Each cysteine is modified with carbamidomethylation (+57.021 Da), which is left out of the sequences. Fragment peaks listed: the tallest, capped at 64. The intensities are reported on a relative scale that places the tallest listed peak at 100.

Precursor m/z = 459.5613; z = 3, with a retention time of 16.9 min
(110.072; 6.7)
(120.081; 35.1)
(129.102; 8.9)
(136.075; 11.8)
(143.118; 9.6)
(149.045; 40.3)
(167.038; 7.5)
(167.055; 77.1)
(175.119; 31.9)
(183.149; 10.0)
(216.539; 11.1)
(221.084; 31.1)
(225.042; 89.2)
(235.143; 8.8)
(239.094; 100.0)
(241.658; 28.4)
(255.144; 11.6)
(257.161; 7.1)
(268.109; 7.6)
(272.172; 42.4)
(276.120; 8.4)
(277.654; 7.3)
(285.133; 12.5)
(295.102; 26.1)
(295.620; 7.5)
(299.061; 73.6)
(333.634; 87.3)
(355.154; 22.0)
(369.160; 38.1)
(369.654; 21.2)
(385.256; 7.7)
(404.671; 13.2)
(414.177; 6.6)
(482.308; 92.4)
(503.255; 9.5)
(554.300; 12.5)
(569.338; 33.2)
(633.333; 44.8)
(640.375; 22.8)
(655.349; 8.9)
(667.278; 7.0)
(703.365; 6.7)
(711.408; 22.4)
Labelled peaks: y1 (175.12), y2 (272.17), y3 (385.26), y4 (482.31), y4²⁺ (241.66), y5 (569.34), y6 (640.38), y7 (711.41), b2 (285.13), b3 (414.18), b4²⁺ (276.12), b5²⁺ (333.63), b7²⁺ (404.67), y2-NH3 (255.14), Imm-H (110.07), Imm-F (120.08)
Best candidate: FHEHDAASPLPR
Confidence: 99%
Other possibilities: nothing close
PTMs: none
Formula: C61H89N19O18
Calculated mass: 1375.6633 Da
Share of listed intensity explained: 40%
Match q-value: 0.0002
Precursor neutral mass: 1375.662 Da
Stretches of unproven order: F1-H2

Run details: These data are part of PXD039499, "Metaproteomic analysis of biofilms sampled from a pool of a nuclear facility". Bead-beating extraction, short SDS-PAGE band, reduction and alkylation, trypsin digestion; nanoLC on C18, 60 min gradient, Q Exactive HF data-dependent top20. Conditions of this sample: organism: biofilm bacterial community (Sphingomonas, Caulobacter, Acidovorax); material: biofilm scraped from pool wall; setting: storage pool for radioactive materials in a nuclear facility. Protease for the digest: trypsin. Run on Q Exactive HF.